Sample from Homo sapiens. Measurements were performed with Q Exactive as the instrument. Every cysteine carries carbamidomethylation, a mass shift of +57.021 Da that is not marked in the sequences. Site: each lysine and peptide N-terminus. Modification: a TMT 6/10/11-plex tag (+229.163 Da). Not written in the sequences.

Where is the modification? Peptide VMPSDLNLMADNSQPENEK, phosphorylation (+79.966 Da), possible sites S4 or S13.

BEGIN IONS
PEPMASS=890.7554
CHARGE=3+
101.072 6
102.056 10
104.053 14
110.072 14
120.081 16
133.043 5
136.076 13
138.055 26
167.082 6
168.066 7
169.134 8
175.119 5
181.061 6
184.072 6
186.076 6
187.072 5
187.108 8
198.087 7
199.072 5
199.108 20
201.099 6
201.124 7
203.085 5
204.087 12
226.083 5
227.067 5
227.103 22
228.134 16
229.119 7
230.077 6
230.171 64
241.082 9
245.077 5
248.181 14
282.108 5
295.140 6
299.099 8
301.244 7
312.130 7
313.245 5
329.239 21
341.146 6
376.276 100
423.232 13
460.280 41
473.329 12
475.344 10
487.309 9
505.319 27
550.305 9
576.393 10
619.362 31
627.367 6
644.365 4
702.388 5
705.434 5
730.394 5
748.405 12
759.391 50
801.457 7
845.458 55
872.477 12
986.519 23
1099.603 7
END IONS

Checked against b5 at 759.391, b6 at 872.477 and b7 at 986.519: S13 fits, no fit for S4. The modified residue is S13: VMPSDLNLMADNS[Phospho]QPENEK.

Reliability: almost certain
Explained peaks:
immonium Q: 101.072
immonium E: 102.056
immonium M: 104.053
int(AD): 187.072
int(PE-CO): 199.108
int(DL-CO): 201.124
int(MA): 203.085
int(PE): 227.103
int(LN): 228.134
int(DL): 229.119
int(DN): 230.077
intact tag: 230.171
a1: 301.244
b1: 329.239
int(PEN): 341.146
y1: 376.276
y5 2+: 423.232
b2: 460.280
y2-H2O: 487.309
y2: 505.319
y3: 619.362
b4: 644.365
y4-H2O: 730.394
y4: 748.405
b5: 759.391
y5: 845.458
b6: 872.477
b7: 986.519
b8: 1099.603